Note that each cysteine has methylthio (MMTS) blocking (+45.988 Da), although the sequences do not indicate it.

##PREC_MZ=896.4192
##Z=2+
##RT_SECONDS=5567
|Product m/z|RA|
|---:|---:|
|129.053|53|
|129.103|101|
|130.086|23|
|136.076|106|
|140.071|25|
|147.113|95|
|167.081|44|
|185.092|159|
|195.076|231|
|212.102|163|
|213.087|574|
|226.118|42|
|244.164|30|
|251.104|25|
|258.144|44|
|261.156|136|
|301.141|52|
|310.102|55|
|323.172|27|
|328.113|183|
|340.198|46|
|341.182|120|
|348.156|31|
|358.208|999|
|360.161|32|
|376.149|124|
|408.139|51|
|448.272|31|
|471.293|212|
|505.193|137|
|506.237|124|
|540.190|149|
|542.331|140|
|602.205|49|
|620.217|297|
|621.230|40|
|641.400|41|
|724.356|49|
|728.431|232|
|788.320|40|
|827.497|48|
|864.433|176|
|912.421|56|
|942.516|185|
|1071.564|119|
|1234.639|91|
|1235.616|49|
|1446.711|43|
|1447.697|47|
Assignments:
129.103	y1-H2O
130.086	y1-NH3
136.076	immonium Y
147.113	y1
212.102	internal-PN
213.087	b2-H2O
258.144	internal-SVA
261.156	y2
328.113	b3-H2O
340.198	y3-H2O
341.182	y3-NH3
358.208	y3
376.149	internal-PDY
408.139	internal-DYE
471.293	y4
505.193	internal-PDYE
540.190	b5-H2O
542.331	y5
620.217	internal-PDYED
641.400	y6
728.431	y7
827.497	y8
942.516	y9
1071.564	y10
1234.639	y11
1446.711	y13
Likeliest peptide: ETDPDYEDVSVALPNK
Confidence: high, 99%
Elemental formula: C77H118N18O31
Theoretical neutral mass: 1790.8210 Da
Error: +1.6 ppm
Explained intensity: 75%
Bond coverage: 12 of 15
Precursor neutral mass: 1790.824 Da
Stretches of unproven order: E1-D3, P4-D5

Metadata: Biological source: Homo sapiens. Experimental condition: material: nuclear extract of leukemia cells; extract: BRD4 immunopurification, on-bead digest. Protease for the digest: trypsin. The mass spectrometer used was Q Exactive, with HCD as the fragmentation method.